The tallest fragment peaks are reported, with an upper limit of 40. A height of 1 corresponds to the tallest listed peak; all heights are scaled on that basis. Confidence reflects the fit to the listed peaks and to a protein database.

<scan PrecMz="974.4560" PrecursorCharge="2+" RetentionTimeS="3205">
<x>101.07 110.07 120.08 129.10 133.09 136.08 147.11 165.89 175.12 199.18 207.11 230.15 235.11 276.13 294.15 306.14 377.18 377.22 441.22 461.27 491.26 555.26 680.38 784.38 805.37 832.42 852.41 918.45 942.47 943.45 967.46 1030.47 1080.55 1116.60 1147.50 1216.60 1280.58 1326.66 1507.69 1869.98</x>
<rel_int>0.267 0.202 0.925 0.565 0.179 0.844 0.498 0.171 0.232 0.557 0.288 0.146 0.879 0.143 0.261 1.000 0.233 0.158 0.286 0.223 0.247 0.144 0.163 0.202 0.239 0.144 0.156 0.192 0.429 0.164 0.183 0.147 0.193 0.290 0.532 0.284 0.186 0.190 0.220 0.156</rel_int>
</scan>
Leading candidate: YAAYAQHLNDFVNFM(+15.99)K
Posterior probability: 98%
Matched intensity: 69%
Bonds covered: 9 of 15
Precursor neutral mass: 1946.897 Da
Order not shown by the fragments: Y1-A2, Y4-H7, N9-D10, F11-V12
Ions assigned: 101.07 [imm Q], 110.07 [imm H], 120.08 [imm F], 129.10 [y1-H2O], 136.08 [imm Y], 147.11 [y1], 207.11 [a2], 230.15 [y2-CH4SO], 235.11 [b2], 294.15 [y2], 306.14 [b3], 377.18 [internal-AAYA], 441.22 [y3], 491.26 [y4-CH4SO], 555.26 [y4], 784.38 [y6-NH3], 805.37 [b7], 918.45 [b8], 1030.47 [y8], 1147.50 [b10], 1216.60 [y10-CH4SO], 1507.69 [b13]

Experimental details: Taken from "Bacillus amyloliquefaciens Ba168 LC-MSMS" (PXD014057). The sample was sourced from Bacillus amyloliquefaciens. Shotgun proteomic profiling of the secreted proteins of the biocontrol strain Bacillus amyloliquefaciens Ba168 to identify antimicrobial proteins active against apple blue mold (Penicillium expansum). A single culture supernatant protein sample was analysed; no comparative groups. Culture supernatant proteins precipitated with ammonium sulfate, FASP digestion with trypsin, C18 desalting; nanoLC-MS/MS on C18 (60 min gradient) with Q Exactive, positive mode, data-dependent top10 HCD. Conditions of this sample: strain: Ba168 (CGMCC 6462); material: culture supernatant proteins; medium: inorganic nitrogen medium (glucose, ammonium sulfate); time: 72 h; extract: ammonium sulfate precipitate, tryptic digest. Protease used: trypsin. Instrument = Q Exactive.